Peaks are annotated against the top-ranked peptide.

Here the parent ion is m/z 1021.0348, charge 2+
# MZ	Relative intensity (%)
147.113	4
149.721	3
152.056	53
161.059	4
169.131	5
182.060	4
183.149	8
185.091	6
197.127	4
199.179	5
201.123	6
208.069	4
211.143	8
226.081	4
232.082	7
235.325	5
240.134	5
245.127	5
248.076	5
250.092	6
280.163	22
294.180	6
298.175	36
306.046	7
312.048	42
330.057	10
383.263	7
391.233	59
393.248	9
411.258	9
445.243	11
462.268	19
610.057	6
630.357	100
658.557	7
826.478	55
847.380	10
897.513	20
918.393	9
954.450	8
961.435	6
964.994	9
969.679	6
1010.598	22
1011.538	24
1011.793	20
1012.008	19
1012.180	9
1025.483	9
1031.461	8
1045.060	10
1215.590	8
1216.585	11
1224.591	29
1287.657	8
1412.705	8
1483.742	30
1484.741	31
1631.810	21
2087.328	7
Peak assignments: 147.113: y1 | 169.131: internal PV-CO | 183.149: a2 | 185.091: internal PS | 197.127: internal PV | 201.123: internal SL | 211.143: b2 | 240.134: internal PAA | 245.127: internal PF | 280.163: b3-H2O | 294.180: y2 | 298.175: b3 | 383.263: a4 | 391.233: y3 | 393.248: b4-H2O | 411.258: b4 | 445.243: y4-NH3 | 462.268: y4 | 630.357: y6 | 826.478: y8 | 897.513: y9 | 1010.598: y10 | 1031.461: b10 | 1215.590: b12 | 1216.585: b12 M+1 | 1483.742: y15 | 1484.741: y15 M+1
Assignment: IPSLFGDDDALAPVPAAPFK - 99%
Modified residues: none; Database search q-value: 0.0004; Protein: DNA topoisomerase 4 subunit B (parE, O54479); Location: 7-26; Organism: Caulobacter vibrioides; Neutral mass: 2040.055 Da

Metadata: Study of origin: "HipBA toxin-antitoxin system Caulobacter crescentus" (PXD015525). This one is from Caulobacter vibrioides NA1000. Conditions of this sample: strain: NA1000; material: cells; genotype: wild type; time: exponential phase; medium: PYE; extract: SCX fraction, IMAC phosphopeptide enrichment. The proteins were cleaved with trypsin. These are HCD spectra acquired on Q Exactive.